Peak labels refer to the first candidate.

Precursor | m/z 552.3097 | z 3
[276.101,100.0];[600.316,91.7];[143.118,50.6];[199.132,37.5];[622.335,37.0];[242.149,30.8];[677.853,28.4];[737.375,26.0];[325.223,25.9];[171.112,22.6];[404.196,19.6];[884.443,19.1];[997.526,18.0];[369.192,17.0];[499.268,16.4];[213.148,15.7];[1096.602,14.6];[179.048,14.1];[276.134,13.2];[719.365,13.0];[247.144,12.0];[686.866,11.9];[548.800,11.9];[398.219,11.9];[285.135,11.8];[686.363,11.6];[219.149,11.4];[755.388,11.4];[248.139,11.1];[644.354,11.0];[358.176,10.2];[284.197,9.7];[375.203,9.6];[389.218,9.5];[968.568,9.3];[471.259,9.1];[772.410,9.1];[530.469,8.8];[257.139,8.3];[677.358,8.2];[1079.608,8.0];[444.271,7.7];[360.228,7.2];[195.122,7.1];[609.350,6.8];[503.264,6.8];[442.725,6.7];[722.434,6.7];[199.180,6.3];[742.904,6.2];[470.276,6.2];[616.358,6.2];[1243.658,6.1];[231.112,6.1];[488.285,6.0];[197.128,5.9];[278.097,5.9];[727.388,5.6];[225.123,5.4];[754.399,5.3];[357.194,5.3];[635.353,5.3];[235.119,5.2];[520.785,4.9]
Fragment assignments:
- y1, 179.048
- y2, 276.101
- y3, 404.196
- y4, 503.264
- y5, 600.316
- y6, 737.375
- y6 2+, 369.192
- y7, 884.443
- y7 2+, 442.725
- y8, 997.526
- y8 2+, 499.268
- y9, 1096.602
- y9 2+, 548.800
- y10, 1243.658
- y10 2+, 622.335
- y11 2+, 686.363
- y12 2+, 742.904
- b2, 171.112
- b3, 284.197
- y11-NH3 2+, 677.853
- a2, 143.118
- int(PV), 197.128
- int(FV-CO), 219.149
- int(HP), 235.119
- int(IQ), 242.149
- int(FV), 247.144
- int(QF-CO), 248.139
- int(FH-CO), 257.139
- int(QF), 276.134
- int(FH), 285.135
- int(PVK), 325.223
- int(FVL), 360.228
- int(QFV), 375.203
- int(IQF), 389.218
- int(LFH), 398.219
- int(IQFV), 488.285
- y11 2+ isotope, 686.866
ID: GLIQFVLFHPVKPC[Carbamidomethyl] [very strong]
PTMs: carbamidomethylation on C14
Molecular formula: C80H123N19O17S
Monoisotopic mass: 1653.9065 Da
Precursor mass error: +0.5 ppm
Matched intensity: 75%
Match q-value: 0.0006
From protein: Ribosome biogenesis protein BOP1 homolog (CG5033, Q7K0Y1)
Position in protein: 618-631
Precursor neutral mass: 1653.907 Da
Cleavage: one end was not made by the enzyme
Stretches of unproven order: G1-L2

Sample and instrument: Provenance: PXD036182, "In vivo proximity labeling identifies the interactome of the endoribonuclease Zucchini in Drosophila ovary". In terms of species, the sample is from Drosophila melanogaster. TurboID proximity labeling in Drosophila ovaries was used to map the proximal proteome of the piRNA biogenesis endoribonuclease Zucchini (Zuc). Biotinylated peptides from ovaries expressing Zuc-TurboID were compared with a control TurboID construct, here a nuclear export signal (NES) TurboID. Sample details: material: ovary; extract: streptavidin-enriched biotinylated peptides. Protease for the digest: trypsin. Recorded with HCD fragmentation (instrument: Orbitrap Eclipse).